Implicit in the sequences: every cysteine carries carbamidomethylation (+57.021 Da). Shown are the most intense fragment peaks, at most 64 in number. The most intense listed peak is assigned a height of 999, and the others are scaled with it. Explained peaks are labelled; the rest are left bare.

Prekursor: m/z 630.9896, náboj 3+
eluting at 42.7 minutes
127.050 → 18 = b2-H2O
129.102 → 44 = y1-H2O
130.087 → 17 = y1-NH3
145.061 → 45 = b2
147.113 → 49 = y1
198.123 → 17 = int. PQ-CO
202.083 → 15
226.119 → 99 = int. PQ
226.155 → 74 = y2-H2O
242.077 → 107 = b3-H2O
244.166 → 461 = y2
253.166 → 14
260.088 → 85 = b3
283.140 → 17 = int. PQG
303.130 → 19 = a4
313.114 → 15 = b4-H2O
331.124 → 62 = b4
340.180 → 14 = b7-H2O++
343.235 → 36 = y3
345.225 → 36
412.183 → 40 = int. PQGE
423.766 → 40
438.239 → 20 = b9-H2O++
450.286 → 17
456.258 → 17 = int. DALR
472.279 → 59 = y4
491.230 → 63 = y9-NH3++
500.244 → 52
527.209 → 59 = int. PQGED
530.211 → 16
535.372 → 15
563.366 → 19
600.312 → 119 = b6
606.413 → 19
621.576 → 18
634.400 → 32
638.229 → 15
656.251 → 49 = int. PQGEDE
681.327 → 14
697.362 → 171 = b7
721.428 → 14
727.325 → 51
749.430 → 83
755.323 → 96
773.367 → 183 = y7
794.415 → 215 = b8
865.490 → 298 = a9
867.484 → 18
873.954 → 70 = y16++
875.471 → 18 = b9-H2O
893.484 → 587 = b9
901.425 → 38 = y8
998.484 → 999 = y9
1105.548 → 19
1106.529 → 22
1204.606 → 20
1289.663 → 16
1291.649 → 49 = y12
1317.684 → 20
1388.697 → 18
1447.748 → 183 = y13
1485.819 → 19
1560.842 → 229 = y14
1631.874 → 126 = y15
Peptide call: GSDALRPPVPQGEDEVPK (confident, 99%)
Modifications: none
Chemical formula: C81H131N23O29
Calculated monoisotopic mass: 1889.9483 Da
Intensity explained: 87%
Bonds covered: 14 of 17
Source protein: EH domain-binding protein 1-like protein 1 (EHBP1L1, Q8N3D4)
Protein positions: 309-326
Organism: Homo sapiens
Precursor neutral mass: 1889.947 Da
Residues whose order the peaks leave open: G1-S2, G12-D14

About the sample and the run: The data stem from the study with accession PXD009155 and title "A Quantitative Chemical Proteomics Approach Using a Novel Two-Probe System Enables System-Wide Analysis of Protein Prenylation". Species listed for the study: Homo sapiens and Mus musculus. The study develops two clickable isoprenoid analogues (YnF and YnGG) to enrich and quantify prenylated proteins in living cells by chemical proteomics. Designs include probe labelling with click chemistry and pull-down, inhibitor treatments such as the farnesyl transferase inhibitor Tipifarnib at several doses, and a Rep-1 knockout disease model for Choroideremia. enzyme=trypsin. Acquisition instrument: Q Exactive.